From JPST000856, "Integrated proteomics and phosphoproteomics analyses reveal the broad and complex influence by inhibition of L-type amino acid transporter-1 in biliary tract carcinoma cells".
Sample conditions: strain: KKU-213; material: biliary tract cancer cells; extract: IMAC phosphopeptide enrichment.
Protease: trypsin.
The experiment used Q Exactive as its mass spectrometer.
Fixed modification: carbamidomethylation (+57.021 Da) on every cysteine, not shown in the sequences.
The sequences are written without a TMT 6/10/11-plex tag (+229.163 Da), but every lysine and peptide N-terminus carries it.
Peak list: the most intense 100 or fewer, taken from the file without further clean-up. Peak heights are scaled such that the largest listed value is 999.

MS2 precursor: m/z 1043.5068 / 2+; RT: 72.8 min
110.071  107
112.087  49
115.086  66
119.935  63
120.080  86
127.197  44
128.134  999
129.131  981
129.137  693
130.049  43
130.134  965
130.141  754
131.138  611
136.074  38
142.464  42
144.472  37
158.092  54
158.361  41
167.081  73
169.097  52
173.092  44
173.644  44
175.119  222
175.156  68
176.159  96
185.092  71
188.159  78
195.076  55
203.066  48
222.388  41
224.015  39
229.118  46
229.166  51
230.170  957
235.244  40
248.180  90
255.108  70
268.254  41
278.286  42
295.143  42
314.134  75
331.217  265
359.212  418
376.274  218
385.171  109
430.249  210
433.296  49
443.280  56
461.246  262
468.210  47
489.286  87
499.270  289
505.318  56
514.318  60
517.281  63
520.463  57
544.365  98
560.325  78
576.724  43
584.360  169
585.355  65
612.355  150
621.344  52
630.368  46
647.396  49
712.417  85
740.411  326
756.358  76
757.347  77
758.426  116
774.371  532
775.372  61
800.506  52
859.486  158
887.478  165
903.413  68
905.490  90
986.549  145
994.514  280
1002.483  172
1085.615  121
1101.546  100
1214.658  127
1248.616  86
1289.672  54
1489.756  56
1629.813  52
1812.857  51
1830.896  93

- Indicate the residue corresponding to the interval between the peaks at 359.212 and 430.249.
  A residue mass of 71.037, that of alanine (A), matches the observed gap of 71.037.

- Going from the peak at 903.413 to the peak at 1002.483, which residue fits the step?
  Gap of 99.070 observed, consistent with residue mass 99.068 for valine (V).

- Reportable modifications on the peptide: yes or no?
  Yes, as follows: phosphorylation on S3.

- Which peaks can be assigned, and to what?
  175.12  y1 +R
461.25  y4 +ATN
774.37  y7 +PSE
903.41  y8 +E
1002.48  y9 +V
1101.55  y10 +V
1248.62  y11 +F
1489.76  y13 +LQ
359.21  b1 +E
430.25  b2 +A
158.09  y1-NH3
756.36  y7-H2O
757.35  y7-NH3
1629.81  y15-H3PO4
499.27  b3-H3PO4
612.36  b4-H3PO4
740.41  b5-H3PO4
887.48  b6-H3PO4
986.55  b7-H3PO4
1085.62  b8-H3PO4
1214.66  b9-H3PO4
331.22  a1
994.51  prec-H3PO4 2+
167.08  int PS-H2O
173.09  int AT
185.09  int PS
229.12  int VE
314.13  int EPS
385.17  int PSEA
112.09  imm(R-NH3)
120.08  imm(F)
230.17  intact tag
128.13  reporter
129.13  reporter
129.14  reporter
130.13  reporter
130.14  reporter
131.14  reporter
775.37  y7 13C

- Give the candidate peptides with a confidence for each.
  EAS[+79.9663]LQFVVEPSEATNR [very high]